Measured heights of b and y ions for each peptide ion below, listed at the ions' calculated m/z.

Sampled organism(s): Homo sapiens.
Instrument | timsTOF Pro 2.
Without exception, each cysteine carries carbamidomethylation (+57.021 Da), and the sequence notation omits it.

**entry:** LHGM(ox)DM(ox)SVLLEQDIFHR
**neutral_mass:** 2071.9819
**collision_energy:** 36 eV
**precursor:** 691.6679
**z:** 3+
ProductMz,rel_int,assignment
251.150,100,b2
459.246,64,y3
570.234,60,b5
572.330,47,y4
585.817,100,y9^2+
717.269,36,b6
804.302,74,b7
815.416,87,y6
903.370,69,b8
1016.454,70,b9
1057.542,24,y8
//

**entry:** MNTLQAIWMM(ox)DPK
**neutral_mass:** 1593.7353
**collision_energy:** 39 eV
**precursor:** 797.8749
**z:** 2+
ProductMz,rel_int,assignment
244.166,100,y2
347.138,51,b3
460.222,49,b4
588.281,50,b5
637.268,9,y5
659.318,35,b6
772.402,25,b7
823.348,30,y6
1007.469,41,y8
1135.527,45,y9
//

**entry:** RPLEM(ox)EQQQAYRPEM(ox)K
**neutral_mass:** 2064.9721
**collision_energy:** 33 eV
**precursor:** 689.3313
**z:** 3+
ProductMz,rel_int,assignment
322.165,100,b5^2+
496.288,12,b4
578.774,51,b9^2+
643.323,56,b5
647.814,66,y10^2+
676.345,75,y5
772.366,41,b6
822.402,33,b13^2+
839.408,29,y6
886.923,51,b14^2+
900.424,21,b7
910.445,22,y7
1038.504,34,y8
//

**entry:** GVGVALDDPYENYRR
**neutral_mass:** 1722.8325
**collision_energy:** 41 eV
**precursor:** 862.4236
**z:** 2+
ProductMz,rel_int,assignment
497.308,57,b6
608.326,44,y4
612.335,25,b7
727.362,39,b8
997.485,100,y7
1112.512,65,y8
1116.521,24,b11
1227.539,40,y9
1340.623,25,y10
1411.660,17,y11
//

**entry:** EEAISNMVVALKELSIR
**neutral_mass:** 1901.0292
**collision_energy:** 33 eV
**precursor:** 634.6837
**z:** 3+
ProductMz,rel_int,assignment
465.293,60,y8^2+
488.319,9,y4
514.827,68,y9^2+
564.361,52,y10^2+
617.362,24,y5
629.881,83,y11^2+
730.419,100,y13^2+
745.457,30,y6
786.961,47,y14^2+
822.479,64,y15^2+
858.541,27,y7
929.578,38,y8
1028.646,34,y9
1127.715,41,y10
//

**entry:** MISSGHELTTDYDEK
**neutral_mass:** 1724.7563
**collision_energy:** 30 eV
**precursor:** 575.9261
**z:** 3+
ProductMz,rel_int,assignment
245.132,12,b2
276.155,12,y2
332.164,23,b3
371.663,33,b7^2+
428.205,19,b8^2+
554.246,28,y4
613.276,17,b6
625.780,21,y10^2+
669.273,17,y5
697.807,21,y12^2+
741.323,100,y13^2+
742.319,30,b7
770.320,13,y6
797.865,46,y14^2+
871.368,33,y7
956.451,19,b9
984.452,17,y8
1113.495,18,y9
1307.575,12,y11
//

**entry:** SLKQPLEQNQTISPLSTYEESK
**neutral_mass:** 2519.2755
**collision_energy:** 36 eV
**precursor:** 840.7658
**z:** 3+
ProductMz,rel_int,assignment
234.145,65,y2
329.218,50,b3
363.187,61,y3
457.277,61,b4
492.230,53,y4
527.259,100,y9^2+
570.775,82,y10^2+
583.812,49,b10^2+
627.317,63,y11^2+
634.336,92,b11^2+
655.293,66,y5
667.414,50,b6
690.878,59,b12^2+
734.394,49,b13^2+
741.870,76,y13^2+
756.341,43,y6
796.456,32,b7
798.891,57,y14^2+
843.373,38,y7
862.921,57,y15^2+
924.515,20,b8
927.442,64,y16^2+
956.457,24,y8
1032.510,58,y18^2+
1053.510,24,y9
1096.540,42,y19^2+
1140.542,50,y10
1144.076,50,b20^2+
1160.587,62,y20^2+
1166.616,38,b10
1253.626,24,y11
1267.664,31,b11
1354.674,30,y12
1380.748,43,b12
1467.780,37,b13
//